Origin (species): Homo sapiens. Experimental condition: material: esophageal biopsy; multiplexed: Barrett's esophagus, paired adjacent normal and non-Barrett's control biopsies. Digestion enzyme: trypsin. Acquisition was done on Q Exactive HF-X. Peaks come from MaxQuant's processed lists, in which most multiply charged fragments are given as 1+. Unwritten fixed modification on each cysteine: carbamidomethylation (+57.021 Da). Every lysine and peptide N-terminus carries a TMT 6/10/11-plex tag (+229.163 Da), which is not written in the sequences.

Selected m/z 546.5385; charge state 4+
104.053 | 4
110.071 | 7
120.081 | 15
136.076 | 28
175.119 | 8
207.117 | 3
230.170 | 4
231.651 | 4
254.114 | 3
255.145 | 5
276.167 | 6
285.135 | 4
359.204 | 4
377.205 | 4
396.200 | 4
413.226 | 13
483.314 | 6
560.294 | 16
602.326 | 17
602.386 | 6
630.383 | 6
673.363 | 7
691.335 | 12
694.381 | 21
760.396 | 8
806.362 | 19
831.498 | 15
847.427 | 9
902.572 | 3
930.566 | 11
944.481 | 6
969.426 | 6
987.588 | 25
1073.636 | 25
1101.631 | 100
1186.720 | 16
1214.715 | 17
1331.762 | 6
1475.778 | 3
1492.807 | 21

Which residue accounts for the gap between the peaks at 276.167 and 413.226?
Observed 137.059, residue mass 137.059, matched to histidine (H).

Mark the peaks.
175.119: y1 +R, 276.167: y2 +T, 413.226: y3 +H, 207.117: y3^2, 560.294: y4 +F, 691.335: y5 +M, 806.362: y6 +D, 969.426: y7 +Y, 831.498: b3 +DKE, 930.566: b4 +V, 987.588: b5 +G, 1101.631: b6 +N, 1214.715: b7 +L, 1492.807: b9 +YD, 396.200: y3-NH3, 1475.778: b9-NH3, 902.572: a4, 1073.636: a6, 1186.720: a7, 285.135: int. FH, 104.053: M immonium, 110.071: H immonium, 120.081: F immonium, 136.076: Y immonium, 230.170: cleaved tag

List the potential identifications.
DKEVGNLYDMFHTR
Match confidence: 99%

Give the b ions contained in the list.
b3, b4, b5, b6, b7 and b9.